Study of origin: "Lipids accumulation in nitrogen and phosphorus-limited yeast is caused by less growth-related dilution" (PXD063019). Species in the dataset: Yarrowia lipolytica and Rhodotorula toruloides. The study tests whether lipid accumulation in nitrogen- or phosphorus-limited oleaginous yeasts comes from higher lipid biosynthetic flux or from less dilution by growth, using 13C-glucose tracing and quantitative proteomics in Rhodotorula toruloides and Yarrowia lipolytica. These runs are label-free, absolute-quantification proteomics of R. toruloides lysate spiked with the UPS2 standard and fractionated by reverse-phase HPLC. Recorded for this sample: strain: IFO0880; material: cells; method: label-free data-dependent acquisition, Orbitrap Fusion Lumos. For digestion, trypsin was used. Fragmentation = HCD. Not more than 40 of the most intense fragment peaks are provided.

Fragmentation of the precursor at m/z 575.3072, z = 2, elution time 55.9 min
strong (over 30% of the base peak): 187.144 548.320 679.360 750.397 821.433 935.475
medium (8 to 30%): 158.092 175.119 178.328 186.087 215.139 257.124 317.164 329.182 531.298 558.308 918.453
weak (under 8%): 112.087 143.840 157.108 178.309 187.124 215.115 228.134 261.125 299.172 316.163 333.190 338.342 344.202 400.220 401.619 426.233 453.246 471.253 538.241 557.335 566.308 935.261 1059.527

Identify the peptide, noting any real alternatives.
TLNAAMPYIR (confidence 0.99)

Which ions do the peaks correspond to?
112.09 = imm. R-NH3, 157.11 = y1-H2O, 158.09 = y1-NH3, 175.12 = y1, 186.09 = internal NA, 187.14 = a2, 215.14 = b2, 228.13 = internal LN, 257.12 = internal NAA, 261.13 = internal PY, 299.17 = internal LNA, 329.18 = b3, 400.22 = b4, 453.25 = b5-H2O, 471.25 = b5, 548.32 = y4, 566.31 = p-H2O^2, 679.36 = y5, 750.40 = y6, 821.43 = y7, 918.45 = y8-NH3, 935.48 = y8

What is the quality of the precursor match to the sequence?
Compared with the calculated m/z (575.3079), the error amounts to -1.2 ppm.

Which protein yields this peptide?
leucine--tRNA ligase (Rt10032_c11g4397, A0A511KJ46, Rhodotorula toruloides), residues 1066 to 1075; the same sequence is also encoded elsewhere (other genes: 2).

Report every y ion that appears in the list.
y1, y4, y5, y6, y7 and y8.